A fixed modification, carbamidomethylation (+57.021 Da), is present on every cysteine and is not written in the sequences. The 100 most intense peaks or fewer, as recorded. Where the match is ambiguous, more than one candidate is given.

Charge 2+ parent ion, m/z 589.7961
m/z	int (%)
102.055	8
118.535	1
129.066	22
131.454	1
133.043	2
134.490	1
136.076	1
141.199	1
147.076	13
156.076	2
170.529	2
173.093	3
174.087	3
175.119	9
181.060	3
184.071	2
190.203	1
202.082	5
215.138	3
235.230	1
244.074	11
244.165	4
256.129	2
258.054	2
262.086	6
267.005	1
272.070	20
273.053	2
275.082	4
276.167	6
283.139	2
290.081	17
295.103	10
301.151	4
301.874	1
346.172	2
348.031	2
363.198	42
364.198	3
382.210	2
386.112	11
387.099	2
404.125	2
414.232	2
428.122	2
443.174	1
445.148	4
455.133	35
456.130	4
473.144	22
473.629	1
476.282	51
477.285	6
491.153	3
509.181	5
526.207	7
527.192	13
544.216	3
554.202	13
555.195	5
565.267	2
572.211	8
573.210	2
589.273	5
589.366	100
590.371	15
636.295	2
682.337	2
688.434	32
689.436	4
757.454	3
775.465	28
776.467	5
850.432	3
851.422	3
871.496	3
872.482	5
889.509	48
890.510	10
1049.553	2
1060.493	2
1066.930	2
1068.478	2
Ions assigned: 175.119 y1 +R, 276.167 y2 +T, 363.198 y3 +S, 476.282 y4 +I, 688.434 y6 +VI, 775.465 y7 +S, 889.509 y8 +N, 290.081 b2 +EC, 404.125 b3 +N, 491.153 b4 +S, 346.172 y3-NH3, 757.454 y7-H2O, 871.496 y8-H2O, 872.482 y8-NH3, 272.070 b2-H2O, 386.112 b3-H2O, 387.099 b3-NH3, 473.144 b4-H2O, 572.211 b5-H2O, 102.055 a1, 262.086 a2, 174.087 int(NS-CO), 184.071 int(NS-H2O), 202.082 int(NS), 275.082 int(CN), 283.139 int(NSV-H2O), 301.151 int(NSV), 414.232 int(NSVI), 133.043 imm(C(cam)), 364.198 y3 iso1, 477.285 y4 iso1, 573.210 b5-H2O iso1, 689.436 y6 iso1, 776.467 y7 iso1, 890.510 y8 iso1
Peptide matches:
1) ECNSVIISTR (99%)
PTMs: only the fixed ones
Chemical formula: C47H83N15O18S
Calculated monoisotopic mass: 1177.5761 Da
Precursor error: +1.3 ppm
Bond coverage: 7 of 9
Residues the ladder does not order: E1-C2, V5-I6

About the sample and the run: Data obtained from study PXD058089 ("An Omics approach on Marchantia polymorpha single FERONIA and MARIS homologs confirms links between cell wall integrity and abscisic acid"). Derived from Marchantia polymorpha. The sample: run type: fraction series; material: thallus with rhizoids; pooled conditions: Tak-1, Tak-2, Mpfer-1, Mpmri-1; extract: strong cation exchange fractionation; fraction: SCX fraction 5. Enzyme: trypsin. Spectra were acquired by HCD fragmentation; the instrument was Q Exactive Plus.